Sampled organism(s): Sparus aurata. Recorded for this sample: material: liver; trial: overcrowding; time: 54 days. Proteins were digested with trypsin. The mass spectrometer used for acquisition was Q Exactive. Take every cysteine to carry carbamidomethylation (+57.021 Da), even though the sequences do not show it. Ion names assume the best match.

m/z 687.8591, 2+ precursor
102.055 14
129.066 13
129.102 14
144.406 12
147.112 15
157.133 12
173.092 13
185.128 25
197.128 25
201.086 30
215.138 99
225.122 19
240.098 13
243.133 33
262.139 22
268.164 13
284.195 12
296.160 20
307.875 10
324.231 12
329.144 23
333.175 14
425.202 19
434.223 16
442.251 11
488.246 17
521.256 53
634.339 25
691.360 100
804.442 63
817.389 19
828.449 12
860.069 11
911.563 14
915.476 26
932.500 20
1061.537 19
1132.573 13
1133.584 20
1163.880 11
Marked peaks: 102.055: a1 | 129.102: y1-H2O | 147.112: y1 | 157.133: internal LA-CO | 173.092: internal TA | 185.128: internal LA | 201.086: internal AE | 215.138: a2 | 225.122: b2-H2O | 243.133: b2 | 262.139: y2 | 284.195: internal LGL | 296.160: b3-H2O | 329.144: internal AEQ | 333.175: y3 | 425.202: b4-H2O | 434.223: y4 | 521.256: y5 | 634.339: y6 | 691.360: y7 | 804.442: y8 | 915.476: y9-NH3 | 932.500: y9 | 1061.537: y10 | 1132.573: y11
Suggested sequence: ELAEQLGLSTADK
Est. probability: 99%
Mods: none
Chemical formula: C58H99N15O23
Calculated mass: 1373.7038 Da
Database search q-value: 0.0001
From protein: Eukaryotic translation initiation factor 3 subunit G (EIF3G, A0A671WZM3)
Position in protein: 137-149
Protein's organism: Sparus aurata
Residues the ladder does not order: E1-L2